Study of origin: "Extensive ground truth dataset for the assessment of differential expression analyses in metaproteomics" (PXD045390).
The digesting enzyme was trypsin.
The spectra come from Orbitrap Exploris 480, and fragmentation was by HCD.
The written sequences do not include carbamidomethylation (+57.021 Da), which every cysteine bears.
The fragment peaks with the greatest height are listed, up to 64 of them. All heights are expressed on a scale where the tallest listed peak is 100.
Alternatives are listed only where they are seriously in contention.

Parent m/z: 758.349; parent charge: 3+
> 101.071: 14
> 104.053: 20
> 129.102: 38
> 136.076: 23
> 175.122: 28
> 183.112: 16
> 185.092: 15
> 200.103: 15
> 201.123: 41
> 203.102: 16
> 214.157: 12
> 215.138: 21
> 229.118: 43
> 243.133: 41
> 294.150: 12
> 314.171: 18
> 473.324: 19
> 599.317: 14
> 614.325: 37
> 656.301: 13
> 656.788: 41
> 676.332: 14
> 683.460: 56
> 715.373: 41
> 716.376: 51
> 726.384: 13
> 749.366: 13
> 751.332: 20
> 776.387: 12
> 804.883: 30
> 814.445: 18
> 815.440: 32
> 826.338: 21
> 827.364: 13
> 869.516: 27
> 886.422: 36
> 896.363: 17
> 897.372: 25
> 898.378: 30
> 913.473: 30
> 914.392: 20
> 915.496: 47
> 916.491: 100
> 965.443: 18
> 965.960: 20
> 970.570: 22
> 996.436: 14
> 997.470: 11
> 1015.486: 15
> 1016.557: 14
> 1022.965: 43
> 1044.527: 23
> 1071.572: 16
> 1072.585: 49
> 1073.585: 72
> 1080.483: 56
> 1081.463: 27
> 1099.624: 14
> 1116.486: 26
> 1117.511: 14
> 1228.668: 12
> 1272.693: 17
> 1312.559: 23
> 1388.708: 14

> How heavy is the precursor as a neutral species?
Take the m/z, subtract 1.00728, multiply what remains by 3, and you get 2272.025 Da.

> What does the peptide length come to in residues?
Peptide length = 20 residues.

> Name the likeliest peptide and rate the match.
IDDGTYGYCEETGEPIGLKR (99%)

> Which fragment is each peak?
175.122 (y1), 473.324 (y4), 683.460 (y6), 869.516 (y8), 970.570 (y9), 1099.624 (y10), 1228.668 (y11), 1388.708 (y12), 776.387 (y13++), 804.883 (y14++), 886.422 (y15++), 965.443 (y17++), 1022.965 (y18++), 1080.483 (y19++), 229.118 (b2), 201.123 (a2), 136.076 (Imm-Y)
Likely co-fragmented peptide: LEAQGVTVTPDNLR (2+, m/z 756.90): 243.133 (b2), 314.171 (b3), 614.325 (y5), 715.373 (y6), 814.445 (y7), 915.496 (y8)